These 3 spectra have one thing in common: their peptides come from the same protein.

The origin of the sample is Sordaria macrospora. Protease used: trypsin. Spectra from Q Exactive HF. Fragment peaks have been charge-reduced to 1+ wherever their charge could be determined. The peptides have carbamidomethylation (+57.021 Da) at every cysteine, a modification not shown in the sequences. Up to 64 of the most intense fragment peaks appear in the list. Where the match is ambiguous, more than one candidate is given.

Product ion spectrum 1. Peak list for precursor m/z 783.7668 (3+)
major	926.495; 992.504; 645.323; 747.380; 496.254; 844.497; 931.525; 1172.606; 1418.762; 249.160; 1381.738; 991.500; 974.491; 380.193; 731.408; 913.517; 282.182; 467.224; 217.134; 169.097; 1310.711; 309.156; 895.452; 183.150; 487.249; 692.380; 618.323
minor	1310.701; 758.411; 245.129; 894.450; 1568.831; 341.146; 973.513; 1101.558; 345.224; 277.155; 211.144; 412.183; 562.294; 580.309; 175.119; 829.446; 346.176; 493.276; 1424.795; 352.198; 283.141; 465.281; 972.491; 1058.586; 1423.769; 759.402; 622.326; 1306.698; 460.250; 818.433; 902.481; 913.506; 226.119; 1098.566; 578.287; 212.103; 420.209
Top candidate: KQFDVLISPPNALPAIPQDASK (very strong, 99%)
What each peak is:
int. ALP	282.18
int. PNA	283.14
int. PPN	309.16
int. PQD	341.15
int. PPNA	380.19
int. PQDA	412.18
y4	420.21
int. PPNAL	493.28
b5	618.32
y6	645.32
b6	731.41
y7	758.41
y8	829.45
b7	844.50
b8-H2O	913.52
y9	926.50
b8	931.53
b20²⁺	1058.59
b12	1310.71
y14	1418.76
b13	1423.77

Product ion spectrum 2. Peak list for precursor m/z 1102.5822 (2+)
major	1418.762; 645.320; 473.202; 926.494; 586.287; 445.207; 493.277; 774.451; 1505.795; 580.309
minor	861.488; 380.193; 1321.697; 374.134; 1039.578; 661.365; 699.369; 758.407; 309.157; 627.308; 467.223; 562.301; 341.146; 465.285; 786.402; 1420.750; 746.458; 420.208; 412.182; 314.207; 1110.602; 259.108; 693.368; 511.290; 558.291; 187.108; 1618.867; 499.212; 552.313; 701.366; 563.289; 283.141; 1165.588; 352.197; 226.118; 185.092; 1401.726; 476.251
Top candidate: (pyro)-QFDVLISPPNALPAIPQDASK (very strong, 99%)
What each peak is:
int. SP	185.09
int. PQ	226.12
b2	259.11
int. PNA	283.14
int. PPN	309.16
int. LIS	314.21
int. PQD	341.15
b3	374.13
int. PPNA	380.19
int. PQDA	412.18
y4	420.21
a4	445.21
b4	473.20
int. PPNAL	493.28
int. PQDAS	499.21
y10-H2O²⁺	511.29
a5	558.29
b5	586.29
y6-H2O	627.31
y6	645.32
b6	699.37
y14-NH3²⁺	701.37
y7	758.41
b7	786.40
y9	926.49
y10	1039.58
b11	1165.59
y14-NH3	1401.73
y14	1418.76
y15	1505.80
y16	1618.87

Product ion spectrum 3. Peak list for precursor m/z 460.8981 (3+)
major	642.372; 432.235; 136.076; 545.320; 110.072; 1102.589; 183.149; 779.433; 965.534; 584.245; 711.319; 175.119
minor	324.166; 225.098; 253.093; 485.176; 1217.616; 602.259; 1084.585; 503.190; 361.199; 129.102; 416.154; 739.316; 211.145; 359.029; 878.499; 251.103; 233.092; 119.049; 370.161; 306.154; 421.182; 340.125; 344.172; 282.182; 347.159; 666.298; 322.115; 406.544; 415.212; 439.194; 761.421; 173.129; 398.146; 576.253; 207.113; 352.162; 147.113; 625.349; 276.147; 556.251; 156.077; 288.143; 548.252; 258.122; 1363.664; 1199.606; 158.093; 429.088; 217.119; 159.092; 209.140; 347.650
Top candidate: YDHSVHPLAWR (very strong, 99%)
What each peak is:
imm(H)	110.07
imm(Y)	136.08
y1-NH3	158.09
imm(W)	159.09
y1	175.12
int. PL-CO	183.15
int. PL	211.15
int. HS	225.10
a2	251.10
int. DH	253.09
int. AW	258.12
int. PLA	282.18
int. HSV-H2O	306.15
int. DHS-H2O	322.12
int. HSV	324.17
int. DHS	340.13
y2-NH3	344.17
y2	361.20
b6²⁺	370.16
b3-H2O	398.15
y10³⁺	406.54
y3-NH3	415.21
b3	416.15
y3	432.24
int. DHSV	439.19
b4-H2O	485.18
b4	503.19
y4	545.32
b5-H2O	584.25
b5	602.26
y5-NH3	625.35
y5	642.37
a6	711.32
b6	739.32
y6	779.43
y7	878.50
y8	965.53
y9-H2O	1084.59
y9	1102.59
y10-H2O	1199.61
y10	1217.62

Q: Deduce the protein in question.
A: amidase (SMACR_01628, A0A8S8ZWM5).

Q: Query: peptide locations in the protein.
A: YDHSVHPLAWR (279-289), KQFDVLISPPNALPAIPQDASK (445-466), QFDVLISPPNALPAIPQDASK (446-466).

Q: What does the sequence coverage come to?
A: They account for 33 of the protein's 573 residues (6%).